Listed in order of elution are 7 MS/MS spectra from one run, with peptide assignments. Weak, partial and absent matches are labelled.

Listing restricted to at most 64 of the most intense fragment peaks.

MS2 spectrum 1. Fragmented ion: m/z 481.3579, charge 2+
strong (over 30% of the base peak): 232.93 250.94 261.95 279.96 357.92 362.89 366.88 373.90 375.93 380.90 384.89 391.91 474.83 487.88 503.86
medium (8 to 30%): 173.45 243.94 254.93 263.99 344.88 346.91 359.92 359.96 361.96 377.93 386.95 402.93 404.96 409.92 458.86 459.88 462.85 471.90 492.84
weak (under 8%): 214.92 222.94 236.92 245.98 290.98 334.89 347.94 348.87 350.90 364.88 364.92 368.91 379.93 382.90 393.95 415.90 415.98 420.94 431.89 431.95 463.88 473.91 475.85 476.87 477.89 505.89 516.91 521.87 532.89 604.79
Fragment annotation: none
ID: no reliable match

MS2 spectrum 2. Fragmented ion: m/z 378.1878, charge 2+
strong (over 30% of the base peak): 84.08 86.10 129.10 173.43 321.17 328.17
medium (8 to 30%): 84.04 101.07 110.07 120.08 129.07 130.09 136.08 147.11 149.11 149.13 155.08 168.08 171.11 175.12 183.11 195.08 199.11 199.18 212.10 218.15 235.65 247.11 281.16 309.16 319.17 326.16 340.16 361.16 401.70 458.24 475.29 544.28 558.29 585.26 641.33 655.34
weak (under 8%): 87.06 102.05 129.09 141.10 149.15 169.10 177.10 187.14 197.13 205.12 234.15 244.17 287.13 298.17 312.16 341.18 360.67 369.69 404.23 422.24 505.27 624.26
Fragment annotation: none
ID: unknown

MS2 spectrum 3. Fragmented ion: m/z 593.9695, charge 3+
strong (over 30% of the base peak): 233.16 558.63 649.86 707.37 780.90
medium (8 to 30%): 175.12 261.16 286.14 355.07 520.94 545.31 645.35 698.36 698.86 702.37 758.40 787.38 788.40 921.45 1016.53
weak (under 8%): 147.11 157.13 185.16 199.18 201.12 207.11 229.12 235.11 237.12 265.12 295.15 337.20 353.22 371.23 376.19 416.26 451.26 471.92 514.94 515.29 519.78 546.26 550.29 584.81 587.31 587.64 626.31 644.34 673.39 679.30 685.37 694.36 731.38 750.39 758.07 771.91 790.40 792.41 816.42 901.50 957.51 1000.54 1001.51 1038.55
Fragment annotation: none
ID: no reliable match

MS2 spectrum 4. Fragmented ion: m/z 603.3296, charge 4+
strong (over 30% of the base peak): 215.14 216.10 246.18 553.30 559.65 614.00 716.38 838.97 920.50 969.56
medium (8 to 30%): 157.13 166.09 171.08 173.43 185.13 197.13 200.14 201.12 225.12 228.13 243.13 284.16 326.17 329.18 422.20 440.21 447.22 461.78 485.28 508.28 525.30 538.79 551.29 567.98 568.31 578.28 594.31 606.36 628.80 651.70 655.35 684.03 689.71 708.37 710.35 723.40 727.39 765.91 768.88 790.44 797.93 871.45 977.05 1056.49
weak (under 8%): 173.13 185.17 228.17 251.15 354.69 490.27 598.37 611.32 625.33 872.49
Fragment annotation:
246.18  y2 +VK
969.56  y9
485.28  y9²⁺
606.36  y11²⁺ +NK
790.44  y14²⁺ +PRD
838.97  y15²⁺ +P
559.65  y15³⁺
920.50  y16²⁺ +Y
614.00  y16³⁺
977.05  y17²⁺ +I
651.70  y17³⁺
689.71  y18³⁺ +N
723.40  y19³⁺ +T
243.13  b2 +EL
228.17  y2-H2O
655.35  y12-NH3²⁺
225.12  b2-H2O
326.17  b3-H2O
440.21  b4-H2O
553.30  b5-H2O
215.14  a2
200.14  int(NI-CO)
216.10  int(TN)
228.13  int(NI)
329.18  int(LTN)
ID: ELTNIYPPRDNKPGDVILEVK
ID confidence: probable
Backbone bonds with an ion: 9 of 20

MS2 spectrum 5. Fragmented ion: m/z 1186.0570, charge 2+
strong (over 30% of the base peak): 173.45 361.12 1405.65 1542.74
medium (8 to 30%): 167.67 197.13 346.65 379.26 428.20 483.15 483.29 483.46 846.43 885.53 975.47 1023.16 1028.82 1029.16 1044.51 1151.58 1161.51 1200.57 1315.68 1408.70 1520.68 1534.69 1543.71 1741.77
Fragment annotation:
846.43  y8
975.47  y9 +E
1405.65  y13
1520.68  y14 +D
ID: IALEGFGYDPEGFETAEEGLAR
ID confidence: possible

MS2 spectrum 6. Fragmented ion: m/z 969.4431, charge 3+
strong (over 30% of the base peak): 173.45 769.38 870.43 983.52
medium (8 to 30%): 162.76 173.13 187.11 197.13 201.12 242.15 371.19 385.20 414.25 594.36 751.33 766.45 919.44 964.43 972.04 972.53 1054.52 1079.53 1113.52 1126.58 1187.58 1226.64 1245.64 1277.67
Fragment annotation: none
ID: not identified

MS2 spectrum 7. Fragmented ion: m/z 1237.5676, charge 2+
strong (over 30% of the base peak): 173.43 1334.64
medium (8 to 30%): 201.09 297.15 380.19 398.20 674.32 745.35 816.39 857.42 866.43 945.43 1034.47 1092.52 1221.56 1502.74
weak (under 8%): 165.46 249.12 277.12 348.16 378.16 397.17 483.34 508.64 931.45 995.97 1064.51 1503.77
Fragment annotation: none
ID: no reliable match

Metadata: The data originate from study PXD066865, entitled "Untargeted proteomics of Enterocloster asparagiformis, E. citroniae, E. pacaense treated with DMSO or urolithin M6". Conditions of this sample: material: cell lysate; treatment: vehicle (DMSO); time: 4 h. Enzymatic digestion was performed using trypsin. Data were collected on Orbitrap Fusion.